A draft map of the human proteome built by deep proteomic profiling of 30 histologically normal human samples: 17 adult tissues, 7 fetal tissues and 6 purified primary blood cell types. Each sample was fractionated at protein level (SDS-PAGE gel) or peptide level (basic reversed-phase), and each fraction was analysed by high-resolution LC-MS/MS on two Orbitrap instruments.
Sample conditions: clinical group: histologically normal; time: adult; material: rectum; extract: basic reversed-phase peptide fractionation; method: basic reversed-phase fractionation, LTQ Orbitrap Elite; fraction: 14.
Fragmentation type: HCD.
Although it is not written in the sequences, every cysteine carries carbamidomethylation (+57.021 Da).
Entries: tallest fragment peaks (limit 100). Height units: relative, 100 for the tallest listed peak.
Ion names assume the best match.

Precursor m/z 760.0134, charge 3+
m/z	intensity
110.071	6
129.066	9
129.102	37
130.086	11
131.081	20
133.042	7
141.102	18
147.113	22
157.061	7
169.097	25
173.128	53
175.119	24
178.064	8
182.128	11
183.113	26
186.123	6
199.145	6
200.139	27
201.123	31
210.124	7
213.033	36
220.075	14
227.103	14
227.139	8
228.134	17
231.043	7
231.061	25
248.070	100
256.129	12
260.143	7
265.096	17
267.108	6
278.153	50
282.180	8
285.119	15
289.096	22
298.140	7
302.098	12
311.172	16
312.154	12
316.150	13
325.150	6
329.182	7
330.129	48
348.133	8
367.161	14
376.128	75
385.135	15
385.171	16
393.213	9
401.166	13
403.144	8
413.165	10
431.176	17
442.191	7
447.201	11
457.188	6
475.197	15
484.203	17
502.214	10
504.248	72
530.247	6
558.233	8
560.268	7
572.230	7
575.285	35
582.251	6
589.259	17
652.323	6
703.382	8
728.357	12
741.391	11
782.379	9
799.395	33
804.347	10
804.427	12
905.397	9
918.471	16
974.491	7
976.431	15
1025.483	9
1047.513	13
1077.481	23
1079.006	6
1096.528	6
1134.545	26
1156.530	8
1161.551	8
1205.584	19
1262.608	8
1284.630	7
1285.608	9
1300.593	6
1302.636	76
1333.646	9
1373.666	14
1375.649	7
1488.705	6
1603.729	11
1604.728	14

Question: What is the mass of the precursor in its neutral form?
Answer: 2277.018 Da, where the mass equals 3 times (m/z − 1.00728).

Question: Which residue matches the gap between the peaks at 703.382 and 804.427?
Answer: The gap amounts to 101.045; the matching residue is threonine (T) at residue mass 101.048.

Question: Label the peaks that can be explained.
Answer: 147.113 (y1); 278.153 (y2); 504.248 (y4); 575.285 (y5); 703.382 (y6); 804.427 (y7); 918.471 (y8); 1047.513 (y9); 1134.545 (y10); 1205.584 (y11); 1302.636 (y12); 1373.666 (y13); 1488.705 (y14); 1603.729 (y15); 248.070 (b2); 376.128 (b3); 475.197 (b4); 129.102 (y1-H2O); 130.086 (y1-NH3); 260.143 (y2-H2O); 1284.630 (y12-H2O); 1285.608 (y12-NH3); 457.188 (b4-H2O); 558.233 (b5-H2O); 220.075 (a2); 348.133 (a3); 447.201 (a4); 256.129 (PAS internal); 298.140 (APE internal); 302.098 (DDA internal); 311.172 (QVT-H2O internal); 316.150 (TVD internal); 329.182 (QVT internal); 330.129 (VDD internal); 385.171 (PASE internal); 401.166 (VDDA internal); 431.176 (TVDD internal); 133.042 (immonium C(cam)); 1604.728 (y15 iso1)

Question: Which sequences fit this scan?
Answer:
1. SCQVTVDDAPASENTKAPEMK [0.99]

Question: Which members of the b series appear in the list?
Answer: b2, b3 and b4.